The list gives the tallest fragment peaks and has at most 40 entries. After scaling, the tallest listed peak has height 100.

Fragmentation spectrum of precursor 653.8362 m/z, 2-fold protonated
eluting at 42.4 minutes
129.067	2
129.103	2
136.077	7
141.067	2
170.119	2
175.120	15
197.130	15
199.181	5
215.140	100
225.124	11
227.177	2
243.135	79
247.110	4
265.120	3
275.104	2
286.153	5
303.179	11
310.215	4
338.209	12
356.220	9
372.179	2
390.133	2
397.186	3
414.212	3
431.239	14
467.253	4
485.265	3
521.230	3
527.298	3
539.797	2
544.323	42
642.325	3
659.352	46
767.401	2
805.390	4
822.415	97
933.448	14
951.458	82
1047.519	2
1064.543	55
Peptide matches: {"ELLEYDLQQR": "99%"}
Chemical formula: C57H91N15O20
Calculated monoisotopic mass: 1305.6565 Da
Mass error: +1.0 ppm
Explained intensity: 93%
Order not fixed by the main ion series: E1-L2
Interpreted peaks:
| m/z | ion |
|---|---|
| 136.077 | immonium Y |
| 175.120 | y1 |
| 199.181 | internal LL-CO |
| 215.140 | a2 |
| 225.124 | b2-H2O |
| 227.177 | internal LL |
| 243.135 | b2 |
| 286.153 | y2-NH3 |
| 303.179 | y2 |
| 338.209 | b3-H2O |
| 356.220 | b3 |
| 414.212 | y3-NH3 |
| 431.239 | y3 |
| 467.253 | b4-H2O |
| 485.265 | b4 |
| 521.230 | internal LEYD |
| 527.298 | y4-NH3 |
| 544.323 | y4 |
| 642.325 | y5-NH3 |
| 659.352 | y5 |
| 805.390 | y6-NH3 |
| 822.415 | y6 |
| 933.448 | y7-H2O |
| 951.458 | y7 |
| 1047.519 | y8-NH3 |
| 1064.543 | y8 |

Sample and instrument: Protease used: trypsin. Tandem mass spectra were obtained on Orbitrap Exploris 480 by means of HCD fragmentation.